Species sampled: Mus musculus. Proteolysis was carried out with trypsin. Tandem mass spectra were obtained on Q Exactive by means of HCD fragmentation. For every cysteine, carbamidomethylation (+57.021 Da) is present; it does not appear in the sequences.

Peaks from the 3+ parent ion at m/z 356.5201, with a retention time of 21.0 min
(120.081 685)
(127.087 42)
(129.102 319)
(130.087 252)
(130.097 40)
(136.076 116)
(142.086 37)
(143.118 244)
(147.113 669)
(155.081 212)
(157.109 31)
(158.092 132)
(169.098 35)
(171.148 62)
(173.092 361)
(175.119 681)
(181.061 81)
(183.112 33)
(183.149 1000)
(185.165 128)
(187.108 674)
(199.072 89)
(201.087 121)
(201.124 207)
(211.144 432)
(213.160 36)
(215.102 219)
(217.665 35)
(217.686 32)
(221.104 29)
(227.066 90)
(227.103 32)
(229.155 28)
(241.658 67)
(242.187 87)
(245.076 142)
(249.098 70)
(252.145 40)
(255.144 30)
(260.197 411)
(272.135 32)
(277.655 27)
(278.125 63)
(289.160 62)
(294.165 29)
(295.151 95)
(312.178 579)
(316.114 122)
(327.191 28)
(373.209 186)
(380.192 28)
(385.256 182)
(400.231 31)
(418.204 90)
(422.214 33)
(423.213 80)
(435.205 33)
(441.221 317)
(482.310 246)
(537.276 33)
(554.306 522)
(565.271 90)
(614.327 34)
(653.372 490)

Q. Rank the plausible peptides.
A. {"AEDVVLEHR": "very high"}

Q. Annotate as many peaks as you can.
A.
| m/z | ion |
|---|---|
| 157.109 | y1-H2O+ |
| 158.092 | y1-NH3+ |
| 173.092 | a2+ |
| 175.119 | y1+ |
| 201.087 | b2+ |
| 277.655 | y4++ |
| 294.165 | y2-H2O+ |
| 295.151 | y2-NH3+ |
| 312.178 | y2+ |
| 316.114 | b3+ |
| 327.191 | y5++ |
| 380.192 | internal-LEH |
| 423.213 | y3-H2O+ |
| 441.221 | y3+ |
| 537.276 | y4-NH3+ |
| 554.306 | y4+ |
| 653.372 | y5+ |

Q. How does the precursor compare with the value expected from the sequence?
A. The theoretical m/z is 356.5209, which gives an error of -2.1 ppm.